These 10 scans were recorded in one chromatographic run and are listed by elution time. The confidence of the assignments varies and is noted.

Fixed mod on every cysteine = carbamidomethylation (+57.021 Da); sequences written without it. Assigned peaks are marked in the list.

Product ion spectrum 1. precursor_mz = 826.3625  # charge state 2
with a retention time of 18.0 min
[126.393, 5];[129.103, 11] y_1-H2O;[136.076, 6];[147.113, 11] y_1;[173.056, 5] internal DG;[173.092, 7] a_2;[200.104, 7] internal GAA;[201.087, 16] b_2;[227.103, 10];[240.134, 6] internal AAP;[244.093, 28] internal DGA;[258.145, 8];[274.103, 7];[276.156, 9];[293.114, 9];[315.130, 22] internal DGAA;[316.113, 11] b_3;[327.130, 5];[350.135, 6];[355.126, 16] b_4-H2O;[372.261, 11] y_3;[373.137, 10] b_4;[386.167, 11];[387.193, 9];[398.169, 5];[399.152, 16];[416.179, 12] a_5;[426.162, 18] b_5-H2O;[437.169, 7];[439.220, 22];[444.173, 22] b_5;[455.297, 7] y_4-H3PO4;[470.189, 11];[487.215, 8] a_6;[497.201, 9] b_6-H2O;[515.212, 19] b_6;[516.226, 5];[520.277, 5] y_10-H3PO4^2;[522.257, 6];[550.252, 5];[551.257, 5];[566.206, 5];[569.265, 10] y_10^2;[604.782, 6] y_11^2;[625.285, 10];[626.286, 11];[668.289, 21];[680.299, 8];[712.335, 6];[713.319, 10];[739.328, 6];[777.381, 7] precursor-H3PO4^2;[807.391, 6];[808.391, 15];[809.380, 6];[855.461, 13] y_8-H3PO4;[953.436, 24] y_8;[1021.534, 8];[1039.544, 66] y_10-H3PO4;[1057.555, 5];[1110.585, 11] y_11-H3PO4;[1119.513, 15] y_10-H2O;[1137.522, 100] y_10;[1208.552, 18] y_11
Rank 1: AEDGAAPSPSSET[Phospho]PKK
Estimated confidence: 90%
Also possible: AEDGAAPSPSS[Phospho]ETPKK (5%)

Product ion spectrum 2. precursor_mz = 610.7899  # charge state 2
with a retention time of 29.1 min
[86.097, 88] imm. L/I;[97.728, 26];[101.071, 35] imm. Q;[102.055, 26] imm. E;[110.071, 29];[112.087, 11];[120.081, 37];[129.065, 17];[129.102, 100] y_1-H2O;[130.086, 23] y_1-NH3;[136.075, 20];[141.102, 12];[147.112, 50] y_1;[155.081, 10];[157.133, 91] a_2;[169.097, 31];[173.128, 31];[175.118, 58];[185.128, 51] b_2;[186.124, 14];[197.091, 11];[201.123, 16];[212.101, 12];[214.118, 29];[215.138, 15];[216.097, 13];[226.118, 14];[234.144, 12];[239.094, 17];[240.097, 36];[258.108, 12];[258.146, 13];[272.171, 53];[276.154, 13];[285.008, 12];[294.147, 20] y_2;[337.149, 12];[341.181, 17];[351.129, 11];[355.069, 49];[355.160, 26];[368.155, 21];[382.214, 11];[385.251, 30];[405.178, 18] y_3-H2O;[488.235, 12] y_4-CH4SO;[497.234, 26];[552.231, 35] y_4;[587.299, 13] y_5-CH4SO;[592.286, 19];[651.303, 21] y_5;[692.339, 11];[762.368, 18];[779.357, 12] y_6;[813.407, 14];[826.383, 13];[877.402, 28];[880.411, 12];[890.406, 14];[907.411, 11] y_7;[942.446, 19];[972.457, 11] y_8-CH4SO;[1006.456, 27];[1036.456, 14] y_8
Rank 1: ALEQQVEEM[Oxidation]K
Estimated confidence: 85%

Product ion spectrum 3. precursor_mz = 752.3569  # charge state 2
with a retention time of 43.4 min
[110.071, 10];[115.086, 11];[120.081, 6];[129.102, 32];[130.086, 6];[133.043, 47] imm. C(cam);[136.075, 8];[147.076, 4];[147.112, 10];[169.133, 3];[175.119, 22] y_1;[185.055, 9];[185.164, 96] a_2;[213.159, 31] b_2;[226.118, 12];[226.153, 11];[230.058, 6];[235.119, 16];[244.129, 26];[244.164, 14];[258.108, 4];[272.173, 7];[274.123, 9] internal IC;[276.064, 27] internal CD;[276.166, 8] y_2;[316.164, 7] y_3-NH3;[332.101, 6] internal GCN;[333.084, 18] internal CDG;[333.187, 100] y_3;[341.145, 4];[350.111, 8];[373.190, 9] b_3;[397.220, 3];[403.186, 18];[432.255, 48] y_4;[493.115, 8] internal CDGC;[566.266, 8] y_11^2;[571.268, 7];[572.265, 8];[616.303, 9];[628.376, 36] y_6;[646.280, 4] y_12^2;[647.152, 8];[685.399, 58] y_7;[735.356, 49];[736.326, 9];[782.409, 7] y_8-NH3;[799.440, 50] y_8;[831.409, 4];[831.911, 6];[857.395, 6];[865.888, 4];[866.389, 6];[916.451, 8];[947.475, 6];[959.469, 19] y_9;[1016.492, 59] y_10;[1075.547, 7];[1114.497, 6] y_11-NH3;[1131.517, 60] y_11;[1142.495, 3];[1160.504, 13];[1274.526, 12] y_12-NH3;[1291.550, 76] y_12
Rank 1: VICDGCNGPVVGTR
Estimated confidence: 99%

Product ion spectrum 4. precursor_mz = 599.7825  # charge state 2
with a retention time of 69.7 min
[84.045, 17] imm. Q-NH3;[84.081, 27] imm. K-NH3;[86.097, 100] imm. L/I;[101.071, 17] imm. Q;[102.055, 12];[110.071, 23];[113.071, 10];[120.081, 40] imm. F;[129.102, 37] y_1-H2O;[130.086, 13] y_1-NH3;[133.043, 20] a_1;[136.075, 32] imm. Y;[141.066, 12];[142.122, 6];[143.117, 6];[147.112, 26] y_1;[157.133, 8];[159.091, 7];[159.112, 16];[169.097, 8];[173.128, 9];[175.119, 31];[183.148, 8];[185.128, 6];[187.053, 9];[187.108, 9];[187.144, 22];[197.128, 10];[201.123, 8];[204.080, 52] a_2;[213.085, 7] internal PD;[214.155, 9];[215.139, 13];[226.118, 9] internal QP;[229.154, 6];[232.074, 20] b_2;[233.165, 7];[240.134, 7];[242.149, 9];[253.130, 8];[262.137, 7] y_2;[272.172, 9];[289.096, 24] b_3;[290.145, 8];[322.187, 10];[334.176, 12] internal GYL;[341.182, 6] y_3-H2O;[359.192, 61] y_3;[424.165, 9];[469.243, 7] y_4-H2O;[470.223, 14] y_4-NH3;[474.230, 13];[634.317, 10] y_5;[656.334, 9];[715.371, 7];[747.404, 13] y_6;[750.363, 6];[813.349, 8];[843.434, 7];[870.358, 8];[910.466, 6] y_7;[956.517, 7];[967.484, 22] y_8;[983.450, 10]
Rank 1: CAGYLFQPDK
Estimated confidence: 99%

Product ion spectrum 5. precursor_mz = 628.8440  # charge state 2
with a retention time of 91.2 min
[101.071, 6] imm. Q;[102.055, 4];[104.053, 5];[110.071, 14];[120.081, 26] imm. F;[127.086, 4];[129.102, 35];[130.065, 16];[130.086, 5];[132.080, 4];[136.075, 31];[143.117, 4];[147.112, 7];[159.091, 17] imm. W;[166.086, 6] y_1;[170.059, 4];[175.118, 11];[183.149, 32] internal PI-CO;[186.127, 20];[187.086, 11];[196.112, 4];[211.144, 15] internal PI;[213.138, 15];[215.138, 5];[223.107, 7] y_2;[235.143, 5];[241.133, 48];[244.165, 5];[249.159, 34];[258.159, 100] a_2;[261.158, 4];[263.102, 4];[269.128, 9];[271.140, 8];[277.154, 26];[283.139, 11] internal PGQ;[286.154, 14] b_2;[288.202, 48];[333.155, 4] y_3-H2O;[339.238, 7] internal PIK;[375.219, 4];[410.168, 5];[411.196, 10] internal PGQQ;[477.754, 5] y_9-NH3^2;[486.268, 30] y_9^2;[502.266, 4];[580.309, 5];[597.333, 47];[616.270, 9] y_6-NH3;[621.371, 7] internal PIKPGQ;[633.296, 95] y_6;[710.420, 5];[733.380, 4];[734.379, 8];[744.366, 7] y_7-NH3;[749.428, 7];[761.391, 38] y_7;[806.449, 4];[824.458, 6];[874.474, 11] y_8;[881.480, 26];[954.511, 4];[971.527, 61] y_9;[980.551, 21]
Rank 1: WVPIKPGQQGF
Estimated confidence: 99%

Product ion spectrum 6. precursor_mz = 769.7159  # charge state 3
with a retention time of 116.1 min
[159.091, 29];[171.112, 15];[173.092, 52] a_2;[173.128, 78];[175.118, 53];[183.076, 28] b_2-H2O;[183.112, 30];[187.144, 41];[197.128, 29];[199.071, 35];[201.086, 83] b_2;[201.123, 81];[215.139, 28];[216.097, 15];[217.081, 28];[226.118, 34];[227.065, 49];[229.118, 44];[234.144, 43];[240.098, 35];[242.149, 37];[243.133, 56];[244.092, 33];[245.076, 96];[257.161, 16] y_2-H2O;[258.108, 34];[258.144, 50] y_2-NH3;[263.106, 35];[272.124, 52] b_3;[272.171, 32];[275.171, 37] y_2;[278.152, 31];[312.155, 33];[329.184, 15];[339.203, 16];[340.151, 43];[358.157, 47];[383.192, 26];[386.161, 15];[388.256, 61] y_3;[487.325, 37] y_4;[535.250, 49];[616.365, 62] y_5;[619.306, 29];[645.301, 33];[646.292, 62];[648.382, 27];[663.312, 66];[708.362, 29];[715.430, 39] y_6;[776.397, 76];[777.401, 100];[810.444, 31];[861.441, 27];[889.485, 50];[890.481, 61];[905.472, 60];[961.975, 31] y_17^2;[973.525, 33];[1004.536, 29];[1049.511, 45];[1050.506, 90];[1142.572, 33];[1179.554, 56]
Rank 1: EAALTNEEVGADLEQVEVLQK, carrying a sodium ion in place of a proton (+21.982 Da) at an undetermined site
Estimated confidence: 40%

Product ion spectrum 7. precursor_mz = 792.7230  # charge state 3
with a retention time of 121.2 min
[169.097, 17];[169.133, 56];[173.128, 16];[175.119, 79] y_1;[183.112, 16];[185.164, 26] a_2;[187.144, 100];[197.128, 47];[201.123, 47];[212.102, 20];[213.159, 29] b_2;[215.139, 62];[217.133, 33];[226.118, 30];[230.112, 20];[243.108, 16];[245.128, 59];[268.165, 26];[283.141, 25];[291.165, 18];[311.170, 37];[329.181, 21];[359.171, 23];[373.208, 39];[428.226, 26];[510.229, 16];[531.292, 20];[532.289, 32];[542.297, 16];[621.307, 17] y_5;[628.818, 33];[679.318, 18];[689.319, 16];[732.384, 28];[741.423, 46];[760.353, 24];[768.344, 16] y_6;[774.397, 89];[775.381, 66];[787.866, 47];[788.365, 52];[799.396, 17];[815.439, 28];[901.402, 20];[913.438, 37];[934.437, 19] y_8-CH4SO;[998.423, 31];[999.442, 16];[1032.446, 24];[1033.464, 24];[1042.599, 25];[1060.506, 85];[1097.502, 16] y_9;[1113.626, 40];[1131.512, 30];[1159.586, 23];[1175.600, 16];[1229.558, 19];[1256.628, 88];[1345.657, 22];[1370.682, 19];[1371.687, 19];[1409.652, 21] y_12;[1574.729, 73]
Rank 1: VLMASTSYLPSQVTEM[Oxidation]FNQGR as its M+1 isotope
Estimated confidence: 85%

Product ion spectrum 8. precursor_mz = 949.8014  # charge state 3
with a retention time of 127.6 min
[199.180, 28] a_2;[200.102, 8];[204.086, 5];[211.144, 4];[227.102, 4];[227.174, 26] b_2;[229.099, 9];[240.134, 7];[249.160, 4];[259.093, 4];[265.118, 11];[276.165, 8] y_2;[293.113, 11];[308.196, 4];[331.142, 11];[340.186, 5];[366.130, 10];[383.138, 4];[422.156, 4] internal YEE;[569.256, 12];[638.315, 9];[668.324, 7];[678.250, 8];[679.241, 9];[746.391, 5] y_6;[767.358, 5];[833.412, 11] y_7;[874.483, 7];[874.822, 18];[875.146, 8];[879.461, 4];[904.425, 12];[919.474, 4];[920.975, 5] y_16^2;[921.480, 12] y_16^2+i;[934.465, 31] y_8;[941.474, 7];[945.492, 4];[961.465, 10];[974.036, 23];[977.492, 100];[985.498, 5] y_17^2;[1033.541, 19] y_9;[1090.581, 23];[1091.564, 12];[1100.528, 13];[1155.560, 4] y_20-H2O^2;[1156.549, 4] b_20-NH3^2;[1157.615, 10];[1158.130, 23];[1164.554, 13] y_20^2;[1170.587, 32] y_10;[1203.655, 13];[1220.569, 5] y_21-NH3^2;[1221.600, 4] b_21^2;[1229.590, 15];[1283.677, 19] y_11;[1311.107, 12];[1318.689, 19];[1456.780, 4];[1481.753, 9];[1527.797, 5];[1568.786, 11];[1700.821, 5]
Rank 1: ILYEENDESEVEIIHVTSPMLETR as its M+1 isotope
Estimated confidence: 95%

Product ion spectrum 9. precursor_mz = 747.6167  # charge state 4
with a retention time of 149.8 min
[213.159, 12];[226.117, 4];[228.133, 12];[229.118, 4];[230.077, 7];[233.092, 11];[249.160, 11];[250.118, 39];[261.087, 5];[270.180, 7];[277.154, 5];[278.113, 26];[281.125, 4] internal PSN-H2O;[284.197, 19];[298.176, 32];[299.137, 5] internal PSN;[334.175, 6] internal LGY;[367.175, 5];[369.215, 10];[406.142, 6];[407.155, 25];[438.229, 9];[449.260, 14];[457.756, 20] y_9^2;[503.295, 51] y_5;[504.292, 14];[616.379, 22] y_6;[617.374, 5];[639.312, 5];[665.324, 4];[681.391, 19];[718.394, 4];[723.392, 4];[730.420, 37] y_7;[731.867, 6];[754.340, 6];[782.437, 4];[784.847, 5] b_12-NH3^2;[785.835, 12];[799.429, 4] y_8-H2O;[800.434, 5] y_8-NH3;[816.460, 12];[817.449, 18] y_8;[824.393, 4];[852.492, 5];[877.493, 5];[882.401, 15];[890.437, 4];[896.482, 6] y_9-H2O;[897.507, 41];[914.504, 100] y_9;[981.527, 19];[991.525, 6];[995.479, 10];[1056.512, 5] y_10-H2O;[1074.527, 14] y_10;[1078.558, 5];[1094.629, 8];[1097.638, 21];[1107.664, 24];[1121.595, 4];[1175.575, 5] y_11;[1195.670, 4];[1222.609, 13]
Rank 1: GWEFM[Oxidation]WNERLGYILTCPSNLGTGLR as its M+1 isotope
Estimated confidence: 85%

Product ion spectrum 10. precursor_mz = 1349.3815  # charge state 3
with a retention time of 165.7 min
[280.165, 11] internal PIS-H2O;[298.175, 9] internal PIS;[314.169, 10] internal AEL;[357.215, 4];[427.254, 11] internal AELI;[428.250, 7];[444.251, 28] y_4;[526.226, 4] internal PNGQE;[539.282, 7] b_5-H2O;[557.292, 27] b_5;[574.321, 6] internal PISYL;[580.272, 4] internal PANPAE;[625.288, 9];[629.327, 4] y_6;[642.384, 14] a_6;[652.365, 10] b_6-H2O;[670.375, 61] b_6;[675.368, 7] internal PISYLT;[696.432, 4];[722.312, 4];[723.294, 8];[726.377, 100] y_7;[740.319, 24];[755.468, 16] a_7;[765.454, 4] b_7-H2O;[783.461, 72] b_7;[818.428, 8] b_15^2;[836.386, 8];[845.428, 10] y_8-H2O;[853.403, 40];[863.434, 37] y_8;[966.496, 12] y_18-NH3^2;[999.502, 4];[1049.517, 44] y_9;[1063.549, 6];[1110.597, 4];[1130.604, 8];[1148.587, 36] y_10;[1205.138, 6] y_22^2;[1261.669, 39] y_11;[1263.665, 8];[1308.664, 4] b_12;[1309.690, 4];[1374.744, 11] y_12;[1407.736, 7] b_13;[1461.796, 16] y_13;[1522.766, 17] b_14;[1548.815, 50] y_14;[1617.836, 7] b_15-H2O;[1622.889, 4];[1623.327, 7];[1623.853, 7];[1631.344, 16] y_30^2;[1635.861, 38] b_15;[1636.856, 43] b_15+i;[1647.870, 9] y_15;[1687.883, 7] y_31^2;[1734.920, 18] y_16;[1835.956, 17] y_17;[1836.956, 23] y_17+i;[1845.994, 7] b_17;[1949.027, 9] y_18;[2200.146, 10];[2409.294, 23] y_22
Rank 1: DKAELILPNGQEVDIPISYLTSVSSLIVWHPANPAEK as its M+2 isotope
Estimated confidence: 98%

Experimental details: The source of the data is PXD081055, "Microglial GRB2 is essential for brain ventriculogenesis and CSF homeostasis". The sample originates from Mus musculus. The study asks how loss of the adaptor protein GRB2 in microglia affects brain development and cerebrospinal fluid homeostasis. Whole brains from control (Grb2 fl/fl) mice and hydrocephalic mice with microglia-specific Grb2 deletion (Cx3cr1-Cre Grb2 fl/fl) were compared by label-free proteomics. Experimental condition: material: whole brain; genotype: wild type (Grb2 fl/fl control). The digest was prepared with trypsin. MS instrument: Q Exactive Plus | fragmentation: HCD.